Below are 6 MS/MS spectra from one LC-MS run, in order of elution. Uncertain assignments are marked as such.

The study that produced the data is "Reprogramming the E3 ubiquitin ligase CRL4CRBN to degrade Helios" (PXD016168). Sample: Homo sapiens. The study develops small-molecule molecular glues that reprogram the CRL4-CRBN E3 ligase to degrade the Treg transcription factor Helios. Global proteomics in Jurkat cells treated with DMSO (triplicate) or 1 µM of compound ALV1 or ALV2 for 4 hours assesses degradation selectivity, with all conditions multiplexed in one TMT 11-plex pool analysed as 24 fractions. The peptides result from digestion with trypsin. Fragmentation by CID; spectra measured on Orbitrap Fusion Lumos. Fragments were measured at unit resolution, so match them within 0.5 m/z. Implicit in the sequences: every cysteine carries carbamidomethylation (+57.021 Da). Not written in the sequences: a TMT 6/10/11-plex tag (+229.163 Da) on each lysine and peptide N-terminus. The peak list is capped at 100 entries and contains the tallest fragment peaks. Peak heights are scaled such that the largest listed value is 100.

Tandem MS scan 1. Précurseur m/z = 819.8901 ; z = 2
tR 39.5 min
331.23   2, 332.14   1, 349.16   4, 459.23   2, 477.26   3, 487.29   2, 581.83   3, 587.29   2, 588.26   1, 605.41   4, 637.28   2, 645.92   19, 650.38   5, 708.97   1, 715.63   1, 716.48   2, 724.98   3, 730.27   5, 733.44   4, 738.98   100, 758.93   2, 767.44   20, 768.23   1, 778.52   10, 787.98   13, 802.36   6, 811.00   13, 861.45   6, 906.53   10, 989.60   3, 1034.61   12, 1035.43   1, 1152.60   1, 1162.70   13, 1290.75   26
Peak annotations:
m/z 349.16: y3 +WGS
m/z 477.26: y4 +Q
m/z 605.41: y5 +Q
m/z 733.44: y6 +Q
m/z 861.45: y7 +Q
m/z 989.60: y8 +Q
m/z 1152.60: y9 +Y
m/z 487.29: b2 +EQ
m/z 650.38: b3 +Y
m/z 778.52: b4 +Q
m/z 906.53: b5 +Q
m/z 1034.61: b6 +Q
m/z 1162.70: b7 +Q
m/z 1290.75: b8 +Q
m/z 811.00: parent-H2O²⁺
m/z 1035.43: b6+i
Rank 1: EQYQQQQQWGS
Conf.: very strong

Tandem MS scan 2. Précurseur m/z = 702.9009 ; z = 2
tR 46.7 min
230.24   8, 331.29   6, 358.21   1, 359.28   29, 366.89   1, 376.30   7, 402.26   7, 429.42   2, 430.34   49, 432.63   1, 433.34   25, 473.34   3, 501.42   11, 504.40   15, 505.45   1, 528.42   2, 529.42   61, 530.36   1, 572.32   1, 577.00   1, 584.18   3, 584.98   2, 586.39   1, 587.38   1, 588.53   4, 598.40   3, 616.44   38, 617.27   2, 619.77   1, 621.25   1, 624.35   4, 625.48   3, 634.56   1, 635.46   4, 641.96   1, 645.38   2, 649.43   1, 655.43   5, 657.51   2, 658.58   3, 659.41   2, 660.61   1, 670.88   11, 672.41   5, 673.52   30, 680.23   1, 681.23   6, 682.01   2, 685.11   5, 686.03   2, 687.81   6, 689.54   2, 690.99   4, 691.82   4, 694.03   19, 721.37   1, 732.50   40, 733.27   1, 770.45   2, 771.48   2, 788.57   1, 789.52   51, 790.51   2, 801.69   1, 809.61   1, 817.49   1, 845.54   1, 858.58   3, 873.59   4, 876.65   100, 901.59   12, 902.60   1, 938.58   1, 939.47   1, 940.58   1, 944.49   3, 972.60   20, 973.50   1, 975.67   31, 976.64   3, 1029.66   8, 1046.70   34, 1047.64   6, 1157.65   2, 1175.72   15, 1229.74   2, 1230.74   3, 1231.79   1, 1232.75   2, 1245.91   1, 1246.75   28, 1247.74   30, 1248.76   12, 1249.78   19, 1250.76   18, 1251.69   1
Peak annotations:
m/z 376.30: y1 +K
m/z 433.34: y2 +G
m/z 504.40: y3 +A
m/z 635.46: y4 +M
m/z 732.50: y5 +P
m/z 789.52: y6 +G
m/z 876.65: y7 +S
m/z 975.67: y8 +V
m/z 1046.70: y9 +A
m/z 359.28: b1 +E
m/z 430.34: b2 +A
m/z 529.42: b3 +V
m/z 616.44: b4 +S
m/z 673.52: b5 +G
m/z 770.45: b6 +P
m/z 901.59: b7 +M
m/z 972.60: b8 +A
m/z 858.58: y7-H2O
m/z 598.40: b4-H2O
m/z 655.43: b5-H2O
m/z 331.29: a1
m/z 402.26: a2
m/z 501.42: a3
m/z 588.53: a4
m/z 873.59: a7
m/z 694.03: parent-H2O²⁺
m/z 505.45: y3+i
m/z 530.36: b3+i
m/z 617.27: b4+i
m/z 790.51: y6+i
m/z 902.60: b7+i
m/z 973.50: b8+i
m/z 976.64: y8+i
m/z 1047.64: y9+i
Rank 1: EAVSGPMAGK
Conf.: very strong

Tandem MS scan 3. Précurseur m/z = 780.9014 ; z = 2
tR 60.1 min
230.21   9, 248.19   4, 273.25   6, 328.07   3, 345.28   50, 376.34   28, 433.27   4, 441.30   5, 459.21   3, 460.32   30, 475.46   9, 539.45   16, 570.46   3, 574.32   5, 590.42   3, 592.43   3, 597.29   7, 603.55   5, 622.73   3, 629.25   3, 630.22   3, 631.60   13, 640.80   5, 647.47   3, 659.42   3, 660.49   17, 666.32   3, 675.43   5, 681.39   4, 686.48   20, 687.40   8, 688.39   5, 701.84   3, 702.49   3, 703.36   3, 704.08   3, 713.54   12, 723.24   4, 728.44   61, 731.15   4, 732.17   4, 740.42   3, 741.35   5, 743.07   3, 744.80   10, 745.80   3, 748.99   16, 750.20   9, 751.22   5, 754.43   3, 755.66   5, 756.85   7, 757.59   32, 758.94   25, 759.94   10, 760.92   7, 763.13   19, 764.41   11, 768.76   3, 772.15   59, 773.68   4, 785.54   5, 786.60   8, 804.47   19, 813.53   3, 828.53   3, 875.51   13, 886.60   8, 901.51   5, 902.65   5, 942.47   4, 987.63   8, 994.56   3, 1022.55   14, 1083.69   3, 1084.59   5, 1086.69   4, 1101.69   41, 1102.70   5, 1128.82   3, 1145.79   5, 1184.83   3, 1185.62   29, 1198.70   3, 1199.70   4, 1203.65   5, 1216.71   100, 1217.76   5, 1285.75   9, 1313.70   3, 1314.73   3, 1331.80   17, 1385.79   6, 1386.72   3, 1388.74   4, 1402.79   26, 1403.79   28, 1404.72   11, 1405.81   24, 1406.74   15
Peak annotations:
m/z 376.34: y1 +K
m/z 539.45: y2 +Y
m/z 686.48: y3 +F
m/z 757.59: y4 +A
m/z 886.60: y5 +E
m/z 987.63: y6 +T
m/z 1101.69: y7 +N
m/z 1216.71: y8 +D
m/z 345.28: b1 +N(deam)
m/z 460.32: b2 +D
m/z 574.32: b3 +N
m/z 675.43: b4 +T
m/z 804.47: b5 +E
m/z 875.51: b6 +A
m/z 1022.55: b7 +F
m/z 1185.62: b8 +Y
m/z 1083.69: y7-H2O
m/z 1198.70: y8-H2O
m/z 1199.70: y8-NH3
m/z 994.56: a7
m/z 772.15: parent-H2O²⁺
m/z 687.40: y3+i
m/z 1102.70: y7+i
m/z 1217.76: y8+i
Rank 1: N(deam)DNTEAFYK
Conf.: very strong

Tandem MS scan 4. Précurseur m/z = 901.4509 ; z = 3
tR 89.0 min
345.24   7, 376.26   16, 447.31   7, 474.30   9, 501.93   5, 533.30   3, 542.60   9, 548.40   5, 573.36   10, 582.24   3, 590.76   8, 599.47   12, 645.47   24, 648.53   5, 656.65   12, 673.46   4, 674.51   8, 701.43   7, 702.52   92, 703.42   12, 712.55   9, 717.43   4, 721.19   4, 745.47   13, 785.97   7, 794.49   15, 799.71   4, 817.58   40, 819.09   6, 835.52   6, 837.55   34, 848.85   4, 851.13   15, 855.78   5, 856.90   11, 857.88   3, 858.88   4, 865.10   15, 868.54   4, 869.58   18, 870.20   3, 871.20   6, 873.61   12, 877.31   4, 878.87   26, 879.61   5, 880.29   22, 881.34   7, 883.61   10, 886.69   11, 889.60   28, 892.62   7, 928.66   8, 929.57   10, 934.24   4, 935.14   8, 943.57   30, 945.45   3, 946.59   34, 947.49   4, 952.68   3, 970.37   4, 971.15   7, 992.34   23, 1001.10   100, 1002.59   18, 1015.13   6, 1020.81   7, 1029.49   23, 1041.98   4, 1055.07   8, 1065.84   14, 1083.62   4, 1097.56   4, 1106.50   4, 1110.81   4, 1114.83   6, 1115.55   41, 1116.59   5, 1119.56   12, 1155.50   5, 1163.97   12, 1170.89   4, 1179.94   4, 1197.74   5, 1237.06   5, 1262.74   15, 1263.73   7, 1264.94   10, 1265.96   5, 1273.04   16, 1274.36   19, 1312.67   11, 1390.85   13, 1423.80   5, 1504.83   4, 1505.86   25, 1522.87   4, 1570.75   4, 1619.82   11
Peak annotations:
m/z 376.26: y1 +K
m/z 447.31: y2 +A
m/z 548.40: y3 +T
m/z 645.47: y4 +P
m/z 702.52: y5 +G
m/z 817.58: y6 +D
m/z 946.59: y7 +E
m/z 1083.62: y8 +H
m/z 542.60: y8²⁺
m/z 1197.74: y9 +N
m/z 599.47: y9²⁺
m/z 1312.67: y10 +D
m/z 794.49: y12²⁺ +FQ
m/z 851.13: y13²⁺ +I
m/z 1015.13: y16²⁺ +AQE
m/z 1065.84: y17²⁺ +T
m/z 345.24: b1 +D
m/z 474.30: b2 +Q(deam)
m/z 573.36: b3 +V
m/z 674.51: b4 +T
m/z 745.47: b5 +A
m/z 873.61: b6 +Q
m/z 1002.59: b7 +E
m/z 1262.74: b9 +IF
m/z 1390.85: b10 +Q
m/z 1505.86: b11 +D
m/z 1619.82: b12 +N
m/z 878.87: b13²⁺ +H
m/z 943.57: b14²⁺ +E
m/z 1001.10: b15²⁺ +D
m/z 1029.49: b16²⁺ +G
m/z 1163.97: b19²⁺ +PTA
m/z 928.66: y7-H2O
m/z 929.57: y7-NH3
m/z 1119.56: b18-H2O²⁺
m/z 717.43: a5
m/z 1115.55: y18²⁺ or b8
m/z 703.42: y5+i
m/z 947.49: y7+i
m/z 1263.73: b9+i
Rank 1: DQ(deam)VTAQEIFQDNHEDGPTAK
Conf.: very strong

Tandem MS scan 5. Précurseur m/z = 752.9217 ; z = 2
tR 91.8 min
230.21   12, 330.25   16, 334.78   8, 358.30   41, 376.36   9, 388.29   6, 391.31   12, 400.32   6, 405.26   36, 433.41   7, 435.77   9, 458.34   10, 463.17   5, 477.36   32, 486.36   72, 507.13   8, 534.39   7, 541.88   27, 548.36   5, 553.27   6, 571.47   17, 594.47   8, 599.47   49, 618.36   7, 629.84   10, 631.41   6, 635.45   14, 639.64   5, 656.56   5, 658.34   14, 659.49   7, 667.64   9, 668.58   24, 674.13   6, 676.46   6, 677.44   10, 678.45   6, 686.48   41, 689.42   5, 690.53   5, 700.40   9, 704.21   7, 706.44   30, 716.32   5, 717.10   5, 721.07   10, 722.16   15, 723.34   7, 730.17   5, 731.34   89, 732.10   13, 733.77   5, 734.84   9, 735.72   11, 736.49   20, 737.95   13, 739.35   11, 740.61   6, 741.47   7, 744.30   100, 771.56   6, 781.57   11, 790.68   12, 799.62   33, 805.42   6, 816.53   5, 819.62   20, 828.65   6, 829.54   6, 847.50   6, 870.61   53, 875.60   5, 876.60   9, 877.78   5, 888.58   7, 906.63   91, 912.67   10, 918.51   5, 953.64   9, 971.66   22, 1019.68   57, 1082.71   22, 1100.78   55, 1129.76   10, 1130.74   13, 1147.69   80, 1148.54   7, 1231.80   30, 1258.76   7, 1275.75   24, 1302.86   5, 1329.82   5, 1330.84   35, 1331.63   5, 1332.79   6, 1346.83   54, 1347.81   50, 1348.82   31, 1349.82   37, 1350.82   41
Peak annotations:
m/z 405.26: y3 +MVR
m/z 534.39: y4 +Q(deam)
m/z 635.45: y5 +T
m/z 706.44: y6 +A
m/z 819.62: y7 +L
m/z 906.63: y8 +S
m/z 1019.68: y9 +I
m/z 1147.69: y10 +Q
m/z 358.30: b1 +Q
m/z 486.36: b2 +Q
m/z 599.47: b3 +I
m/z 686.48: b4 +S
m/z 799.62: b5 +L
m/z 870.61: b6 +A
m/z 971.66: b7 +T
m/z 1100.78: b8 +Q(deam)
m/z 1231.80: b9 +M
m/z 1330.84: b10 +V
m/z 388.29: y3-NH3
m/z 618.36: y5-NH3
m/z 689.42: y6-NH3
m/z 888.58: y8-H2O
m/z 1129.76: y10-H2O
m/z 1130.74: y10-NH3
m/z 668.58: b4-H2O
m/z 781.57: b5-H2O
m/z 953.64: b7-H2O
m/z 1082.71: b8-H2O
m/z 330.25: a1
m/z 458.34: a2
m/z 571.47: a3
m/z 771.56: a5
m/z 1302.86: a10
m/z 744.30: parent-H2O²⁺
m/z 1148.54: y10+i
Rank 1: QQISLATQ(deam)MVR
Conf.: very strong

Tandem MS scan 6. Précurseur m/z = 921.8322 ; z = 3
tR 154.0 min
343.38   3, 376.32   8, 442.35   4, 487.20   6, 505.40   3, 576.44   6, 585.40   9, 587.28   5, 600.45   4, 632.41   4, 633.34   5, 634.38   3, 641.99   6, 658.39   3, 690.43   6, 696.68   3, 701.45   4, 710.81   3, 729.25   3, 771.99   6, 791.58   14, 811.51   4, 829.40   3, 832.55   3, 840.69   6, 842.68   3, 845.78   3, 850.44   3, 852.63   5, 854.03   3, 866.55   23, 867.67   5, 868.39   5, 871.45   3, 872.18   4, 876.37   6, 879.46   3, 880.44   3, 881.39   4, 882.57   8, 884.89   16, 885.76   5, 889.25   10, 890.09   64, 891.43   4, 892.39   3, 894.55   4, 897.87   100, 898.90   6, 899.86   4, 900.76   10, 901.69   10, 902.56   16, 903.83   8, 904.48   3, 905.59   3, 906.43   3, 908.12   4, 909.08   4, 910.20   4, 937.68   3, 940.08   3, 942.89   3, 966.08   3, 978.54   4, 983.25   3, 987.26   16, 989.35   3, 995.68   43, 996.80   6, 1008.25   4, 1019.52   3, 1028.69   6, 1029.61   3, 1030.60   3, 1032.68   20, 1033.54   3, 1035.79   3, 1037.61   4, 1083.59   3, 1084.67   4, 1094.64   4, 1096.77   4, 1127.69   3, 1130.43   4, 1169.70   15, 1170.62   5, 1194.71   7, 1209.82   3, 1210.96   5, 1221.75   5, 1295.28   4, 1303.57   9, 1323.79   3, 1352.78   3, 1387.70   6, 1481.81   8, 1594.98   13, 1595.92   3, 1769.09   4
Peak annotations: no ion series assigned
Rank 1: none found